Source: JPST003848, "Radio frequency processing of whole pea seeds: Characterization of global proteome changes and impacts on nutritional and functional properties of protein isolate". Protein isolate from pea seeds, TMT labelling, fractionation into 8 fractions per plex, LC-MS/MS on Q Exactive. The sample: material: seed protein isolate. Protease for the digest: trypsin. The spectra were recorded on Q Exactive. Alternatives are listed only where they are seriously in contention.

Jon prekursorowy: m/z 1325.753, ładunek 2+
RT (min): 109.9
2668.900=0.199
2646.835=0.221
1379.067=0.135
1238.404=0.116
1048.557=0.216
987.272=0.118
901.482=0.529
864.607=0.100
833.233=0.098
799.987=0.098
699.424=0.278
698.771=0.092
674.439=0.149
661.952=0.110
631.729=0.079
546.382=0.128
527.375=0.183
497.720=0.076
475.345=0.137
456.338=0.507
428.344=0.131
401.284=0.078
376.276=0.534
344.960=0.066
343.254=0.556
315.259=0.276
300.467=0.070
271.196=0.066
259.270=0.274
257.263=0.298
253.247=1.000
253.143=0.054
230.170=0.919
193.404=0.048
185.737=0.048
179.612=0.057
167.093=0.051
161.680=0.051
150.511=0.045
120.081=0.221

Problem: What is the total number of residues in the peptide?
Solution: 21 residues long.

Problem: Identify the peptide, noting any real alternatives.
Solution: [+229.1629]-LIAGDSDFFANLVVDAVQAVK[+229.1629]
Confidence: almost certain, 99%
Competing matches: none

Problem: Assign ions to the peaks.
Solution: 230.170 = tag ion, 343.254 = b1, 376.276 = y1, 901.482 = b7, 456.338 = b2, 699.424 = b5, 315.259 = a1, 120.081 = Imm-F, 1048.557 = b8, 527.375 = b3, 674.439 = y4, 475.345 = y2, 428.344 = a2, 546.382 = y3

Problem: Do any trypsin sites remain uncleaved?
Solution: No.